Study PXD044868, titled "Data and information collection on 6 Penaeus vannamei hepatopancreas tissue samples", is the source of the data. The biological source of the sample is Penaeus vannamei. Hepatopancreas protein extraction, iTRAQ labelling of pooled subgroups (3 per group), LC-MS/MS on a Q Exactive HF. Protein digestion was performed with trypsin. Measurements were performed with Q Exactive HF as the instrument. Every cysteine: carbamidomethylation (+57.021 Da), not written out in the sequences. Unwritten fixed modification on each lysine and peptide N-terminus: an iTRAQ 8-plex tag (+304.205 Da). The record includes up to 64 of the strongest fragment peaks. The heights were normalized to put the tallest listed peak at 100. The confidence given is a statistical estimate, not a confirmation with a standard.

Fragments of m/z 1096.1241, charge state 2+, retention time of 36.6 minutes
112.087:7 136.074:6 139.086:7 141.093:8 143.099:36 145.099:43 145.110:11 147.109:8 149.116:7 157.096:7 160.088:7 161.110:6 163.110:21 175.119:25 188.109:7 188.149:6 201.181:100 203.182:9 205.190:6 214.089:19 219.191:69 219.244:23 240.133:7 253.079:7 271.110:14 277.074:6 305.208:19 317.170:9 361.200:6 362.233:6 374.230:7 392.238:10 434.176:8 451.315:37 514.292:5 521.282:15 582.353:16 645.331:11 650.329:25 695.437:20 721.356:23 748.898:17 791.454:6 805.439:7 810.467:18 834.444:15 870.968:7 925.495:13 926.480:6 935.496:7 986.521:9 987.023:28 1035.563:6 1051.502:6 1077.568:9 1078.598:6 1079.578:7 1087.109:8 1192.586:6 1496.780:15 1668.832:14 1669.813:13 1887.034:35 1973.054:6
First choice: SEEALKDDIMK
Reliability: confident, 99%
Formula: C74[13C]21H163N22[15N]3O30S
Monoisotopic mass: 2190.2334 Da
Intensity explained: 28%
Bonds covered: 10 of 10
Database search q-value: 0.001
Neutral mass: 2190.234 Da
Termini: one end was not made by the enzyme
Residues the ladder does not order: none
Ion assignments:
y1: 451.315
y2: 582.353
y3: 695.437
y4: 810.467
y5: 925.495
b1: 392.238
b2: 521.282
b3: 650.329
b4: 721.356
b5: 834.444
b8: 1496.780
b8++: 748.898
b9++: 805.439
b10++: 870.968
precursor-H2O++: 1087.109
whole tag: 305.208